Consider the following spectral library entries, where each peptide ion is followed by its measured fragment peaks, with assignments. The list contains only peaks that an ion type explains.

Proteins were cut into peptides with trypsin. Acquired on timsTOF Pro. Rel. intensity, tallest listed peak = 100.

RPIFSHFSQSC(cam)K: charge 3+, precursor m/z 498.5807
285.132 | 6 "int. HF"
307.139 | 24 "y2"
360.699 | 25 "b6-H2O++"
376.165 | 7 "y3-H2O"
394.171 | 21 "y3"
477.747 | 14 "b8-H2O++"
486.316 | 17 "a4"
505.209 | 11 "y4-NH3"
514.312 | 12 "b4"
573.349 | 56 "a5"
583.331 | 50 "b5-H2O"
584.316 | 8 "b5-NH3"
585.299 | 11 "b10-H2O++"
601.342 | 100 "b5"
609.261 | 33 "y5"
710.405 | 34 "a6"
738.407 | 66 "b6"
756.329 | 48 "y6"
972.499 | 38 "b8"
Probability: 0.99

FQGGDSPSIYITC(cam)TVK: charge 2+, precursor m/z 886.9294
276.136 | 15 "b2"
347.227 | 6 "y3"
358.133 | 4 "int. QGGD"
487.192 | 3 "b5-H2O"
505.202 | 11 "b5"
507.256 | 10 "y4"
564.237 | 5 "a6"
592.234 | 20 "b6"
608.303 | 39 "y5"
721.386 | 25 "y6"
740.355 | 7 "y14-H2O++"
776.319 | 3 "b8"
866.440 | 4 "y7-H2O"
884.451 | 47 "y7"
997.531 | 10 "y8"
1052.470 | 3 "b10"
1084.565 | 10 "y9"
1165.545 | 6 "b11"
1181.618 | 72 "y10"
1268.649 | 19 "y11"
1497.720 | 19 "y14"
1607.761 | 19 "y15-H2O"
1625.777 | 16 "y15"
1772.847 | 100 "parent"
Probability: 0.99

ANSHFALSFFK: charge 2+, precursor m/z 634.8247
225.096 | 11 "int. SH"
285.134 | 11 "int. HF"
410.176 | 11 "b4"
441.247 | 10 "y3"
443.201 | 14 "int. SHFA"
528.282 | 31 "y4"
542.283 | 32 "y9++"
557.246 | 49 "b5"
600.285 | 15 "a6"
628.278 | 50 "b6"
641.367 | 13 "y5"
712.400 | 70 "y6"
713.374 | 8 "a7"
741.363 | 31 "b7"
810.384 | 42 "b8-H2O"
828.400 | 40 "b8"
859.468 | 71 "y7"
947.469 | 14 "a9"
957.448 | 10 "b9-H2O"
975.465 | 16 "b9"
1083.565 | 26 "y9"
1268.638 | 100 "parent"
Probability: 0.99

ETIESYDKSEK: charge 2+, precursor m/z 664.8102
363.185 | 10 "y3"
407.192 | 16 "int. YDK"
455.208 | 17 "b4-H2O"
484.220 | 21 "y8-H2O++"
491.273 | 11 "y4"
493.220 | 11 "y8++"
549.771 | 18 "y9++"
600.294 | 16 "y10++"
606.307 | 17 "y5"
655.808 | 38 "parent-H2O++"
769.368 | 34 "y6"
856.402 | 100 "y7"
967.425 | 6 "y8-H2O"
985.441 | 62 "y8"
1080.518 | 3 "y9-H2O"
1098.541 | 12 "y9"
1099.535 | 12 "y9 M+1"
Probability: 0.99

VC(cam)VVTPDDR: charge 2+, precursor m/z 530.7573
290.150 | 28 "y2"
359.174 | 7 "b3"
388.146 | 15 "y3-NH3"
485.198 | 25 "y4-NH3"
502.224 | 9 "y4"
586.246 | 8 "y5-NH3"
603.273 | 40 "y5"
702.337 | 100 "y6"
801.401 | 60 "y7"
961.438 | 26 "y8"
Probability: 0.99